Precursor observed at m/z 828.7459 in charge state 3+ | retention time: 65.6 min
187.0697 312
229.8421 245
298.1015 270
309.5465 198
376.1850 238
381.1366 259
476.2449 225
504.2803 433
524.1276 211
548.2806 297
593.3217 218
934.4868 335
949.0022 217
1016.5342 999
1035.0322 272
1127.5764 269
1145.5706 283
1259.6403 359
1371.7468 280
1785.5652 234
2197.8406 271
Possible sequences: {"EGETGDTFYILLEGAAEAIKNDK": "fairly confident, 90%"}
Modifications: none
Formula: C109H170N26O40
Monoisotopic mass: 2483.2068 Da
Precursor error: +3.7 ppm
Bonds covered: 6 of 22
From protein: cAMP-dependent protein kinase regulatory subunit (TGGT1_242070, A0A125YLM5)
Location: 287-309
Organism: Toxoplasma gondii
Order not shown by the fragments: E1-G2, E3-I10, G14-I19, N21-K23
Peak identities:
- 376.1850: y3
- 504.2803: y4
- 1016.5342: y10
- 1145.5706: y11
- 1371.7468: y13
- 187.0697: b2
- 1127.5764: y11-18
- 298.1015: b3-18

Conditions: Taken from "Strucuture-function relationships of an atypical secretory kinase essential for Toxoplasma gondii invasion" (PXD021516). Organism: Toxoplasma gondii GT1. Cleavage enzyme: trypsin. These spectra were measured on Q Exactive Plus.